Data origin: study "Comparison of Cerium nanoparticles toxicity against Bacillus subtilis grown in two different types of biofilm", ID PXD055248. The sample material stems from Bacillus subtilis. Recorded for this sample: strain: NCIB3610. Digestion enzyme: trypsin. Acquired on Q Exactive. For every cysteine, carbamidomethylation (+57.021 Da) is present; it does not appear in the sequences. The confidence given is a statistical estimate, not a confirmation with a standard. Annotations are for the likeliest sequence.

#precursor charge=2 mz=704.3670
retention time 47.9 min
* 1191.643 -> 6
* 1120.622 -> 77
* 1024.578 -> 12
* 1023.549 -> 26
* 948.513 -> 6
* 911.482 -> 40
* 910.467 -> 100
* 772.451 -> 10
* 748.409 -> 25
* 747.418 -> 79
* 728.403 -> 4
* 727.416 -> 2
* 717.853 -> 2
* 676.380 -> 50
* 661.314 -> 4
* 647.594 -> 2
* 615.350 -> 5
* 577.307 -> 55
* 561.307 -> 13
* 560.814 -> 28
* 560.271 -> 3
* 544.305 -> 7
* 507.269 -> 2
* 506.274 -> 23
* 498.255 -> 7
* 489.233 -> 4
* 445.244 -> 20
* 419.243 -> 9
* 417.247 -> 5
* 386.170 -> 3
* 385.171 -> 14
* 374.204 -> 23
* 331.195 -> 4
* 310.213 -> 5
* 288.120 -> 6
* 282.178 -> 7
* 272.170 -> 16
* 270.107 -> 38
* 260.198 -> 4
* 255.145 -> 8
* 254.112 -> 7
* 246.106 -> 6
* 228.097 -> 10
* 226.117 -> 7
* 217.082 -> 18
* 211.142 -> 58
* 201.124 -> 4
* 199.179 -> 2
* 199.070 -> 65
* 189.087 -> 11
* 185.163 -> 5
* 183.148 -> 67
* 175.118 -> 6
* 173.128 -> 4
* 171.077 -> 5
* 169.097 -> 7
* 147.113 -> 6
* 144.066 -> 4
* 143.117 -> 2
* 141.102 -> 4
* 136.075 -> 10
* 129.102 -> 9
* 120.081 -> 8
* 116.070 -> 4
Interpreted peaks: 120.081 is immonium F, 136.075 is immonium Y, 141.102 is int(AP-CO), 169.097 is int(AP), 175.118 is y1, 183.148 is int(PL-CO), 189.087 is a2, 199.070 is b2-H2O, 211.142 is int(PL), 217.082 is b2, 255.145 is y2-NH3, 270.107 is b3-H2O, 272.170 is y2, 288.120 is b3, 374.204 is y7 2+, 385.171 is b4, 419.243 is y3, 445.244 is int(APLY), 498.255 is b5, 506.274 is y4, 560.814 is y10 2+, 577.307 is y5, 615.350 is int(PLYAVA), 661.314 is b6, 676.380 is y6, 747.418 is y7, 910.467 is y8, 1023.549 is y9, 1120.622 is y10, 1191.643 is y11
Best hit: DTAPLYAVASFPR
Assignment confidence: 99%
Mods: none
Error: +0.0 ppm
Matched intensity: 78%
Cleavages seen: 11 of 12
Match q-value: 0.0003
Order not fixed by the main ion series: D1-T2